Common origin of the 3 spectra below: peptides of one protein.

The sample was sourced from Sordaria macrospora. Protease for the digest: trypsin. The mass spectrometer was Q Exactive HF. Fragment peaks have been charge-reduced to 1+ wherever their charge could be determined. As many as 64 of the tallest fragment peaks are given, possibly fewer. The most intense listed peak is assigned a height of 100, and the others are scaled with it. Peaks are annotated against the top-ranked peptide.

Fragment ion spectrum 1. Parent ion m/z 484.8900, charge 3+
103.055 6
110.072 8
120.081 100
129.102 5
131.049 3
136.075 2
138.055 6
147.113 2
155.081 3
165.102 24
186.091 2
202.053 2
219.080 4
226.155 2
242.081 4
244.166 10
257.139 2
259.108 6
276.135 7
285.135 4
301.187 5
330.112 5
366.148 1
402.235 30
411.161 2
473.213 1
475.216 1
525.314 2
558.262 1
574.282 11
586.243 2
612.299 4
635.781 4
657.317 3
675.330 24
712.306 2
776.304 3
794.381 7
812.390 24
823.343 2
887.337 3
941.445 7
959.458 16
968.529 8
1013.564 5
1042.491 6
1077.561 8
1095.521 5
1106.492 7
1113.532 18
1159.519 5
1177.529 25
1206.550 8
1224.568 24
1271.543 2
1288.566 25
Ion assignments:
m/z 147.11: y1 +K
m/z 244.17: y2 +P
m/z 301.19: y3 +G
m/z 402.24: y4 +T
m/z 574.28: y6 +GD
m/z 675.33: y7 +T
m/z 812.39: y8 +H
m/z 959.46: y9 +F
m/z 1106.49: y10 +M(ox)
m/z 1177.53: y11 +A
m/z 276.14: b2 +FQ
m/z 129.10: y1-H2O
m/z 226.16: y2-H2O
m/z 657.32: y7-H2O
m/z 794.38: y8-H2O
m/z 941.45: y9-H2O
m/z 1042.49: y10-CH4SO
m/z 1113.53: y11-CH4SO
m/z 1159.52: y11-H2O
m/z 259.11: b2-NH3
m/z 155.08: int(GP)
m/z 219.08: int(AM(ox))
m/z 257.14: int(FH-CO)
m/z 285.14: int(FH)
m/z 366.15: int(AM(ox)F)
m/z 411.16: int(HTGD)
m/z 110.07: immonium H
m/z 120.08: immonium F
Suggested sequence: FQAM(ox)FHTGDTGPK (99%)

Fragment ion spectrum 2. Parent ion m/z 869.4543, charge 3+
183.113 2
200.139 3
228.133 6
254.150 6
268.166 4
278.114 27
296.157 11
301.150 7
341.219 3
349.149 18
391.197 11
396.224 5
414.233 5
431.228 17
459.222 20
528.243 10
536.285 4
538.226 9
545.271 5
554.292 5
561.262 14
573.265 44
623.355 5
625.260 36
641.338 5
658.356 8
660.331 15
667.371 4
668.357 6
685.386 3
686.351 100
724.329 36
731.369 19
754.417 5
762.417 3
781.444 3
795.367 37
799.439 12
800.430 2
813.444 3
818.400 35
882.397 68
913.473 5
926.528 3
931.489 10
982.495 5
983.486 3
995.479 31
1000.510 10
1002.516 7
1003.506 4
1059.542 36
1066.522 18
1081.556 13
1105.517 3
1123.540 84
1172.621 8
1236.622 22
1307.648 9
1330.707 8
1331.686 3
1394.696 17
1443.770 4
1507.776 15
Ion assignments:
m/z 391.20: y3 +TDR
m/z 538.23: y4 +M(ox)
m/z 625.26: y5 +S
m/z 724.33: y6 +V
m/z 795.37: y7 +A
m/z 882.40: y8 +S
m/z 995.48: y9 +L
m/z 1066.52: y10 +A
m/z 1123.54: y11 +G
m/z 1236.62: y12 +I
m/z 1307.65: y13 +A
m/z 1394.70: y14 +S
m/z 1507.78: y15 +I
m/z 296.16: b3 +(pyro)-QLA
m/z 459.22: b4 +Y
m/z 573.27: b5 +N
m/z 686.35: b6 +I
m/z 799.44: b7 +L
m/z 913.47: b8 +N
m/z 1000.51: b9 +S
m/z 561.26: y5-CH4SO
m/z 660.33: y6-CH4SO
m/z 731.37: y7-CH4SO
m/z 818.40: y8-CH4SO
m/z 931.49: y9-CH4SO
m/z 1002.52: y10-CH4SO
m/z 1059.54: y11-CH4SO
m/z 1105.52: y11-H2O
m/z 1172.62: y12-CH4SO
m/z 1443.77: y15-CH4SO
m/z 982.50: b9-H2O
m/z 983.49: b9-NH3
m/z 1081.56: b10-H2O
m/z 268.17: a3
m/z 431.23: a4
m/z 545.27: a5
m/z 658.36: a6
m/z 200.14: int(NI-CO)
m/z 228.13: int(NI)
m/z 278.11: int(YN)
m/z 301.15: int(NSV)
m/z 341.22: int(NIL)
m/z 349.15: int(AYN)
m/z 414.23: int(LNSV)
Suggested sequence: (pyro)-QLAYNILNSVISAIGALSAVSM(ox)TDR (99%)

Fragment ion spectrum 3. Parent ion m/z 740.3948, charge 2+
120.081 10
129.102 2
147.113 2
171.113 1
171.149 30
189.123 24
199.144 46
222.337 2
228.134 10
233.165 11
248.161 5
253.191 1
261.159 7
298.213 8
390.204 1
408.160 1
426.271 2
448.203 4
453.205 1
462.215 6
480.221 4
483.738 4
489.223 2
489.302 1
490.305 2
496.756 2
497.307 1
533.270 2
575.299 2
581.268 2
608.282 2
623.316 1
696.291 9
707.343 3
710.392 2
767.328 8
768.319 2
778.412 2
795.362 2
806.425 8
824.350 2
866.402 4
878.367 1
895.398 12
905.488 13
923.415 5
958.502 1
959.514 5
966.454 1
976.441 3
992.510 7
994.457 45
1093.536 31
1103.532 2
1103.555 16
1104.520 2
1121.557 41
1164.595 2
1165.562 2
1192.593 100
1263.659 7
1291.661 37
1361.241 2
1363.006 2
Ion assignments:
m/z 189.12: y2 +VA
m/z 575.30: y6
m/z 199.14: b2 +VV
m/z 298.21: b3 +V
m/z 426.27: b4 +Q
m/z 497.31: b5 +A
m/z 806.43: b8 +DGH
m/z 905.49: b9 +V
m/z 992.51: b10 +S
m/z 496.76: b10++
m/z 1121.56: b11 +E
m/z 1192.59: b12 +A
m/z 1291.66: b13 +V
m/z 171.11: y2-H2O
m/z 1165.56: y12-NH3
m/z 1103.56: b11-H2O
m/z 1104.52: b11-NH3
m/z 171.15: a2
m/z 1164.60: a12
m/z 1263.66: a13
m/z 228.13: int(VQ)
m/z 453.21: int(HVSE)
Suggested sequence: VVVQADGHVSEAVVA (99%)

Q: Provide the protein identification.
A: Major facilitator superfamily (MFS) profile domain-containing protein (SMACR_01480, A0A8S8ZND5).

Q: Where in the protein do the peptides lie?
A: FQAMFHTGDTGPK (101-113), QLAYNILNSVISAIGALSAVSMTDR (360-384), VVVQADGHVSEAVVA (563-577).

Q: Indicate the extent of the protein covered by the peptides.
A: That is 53 of 577 residues, so 9%.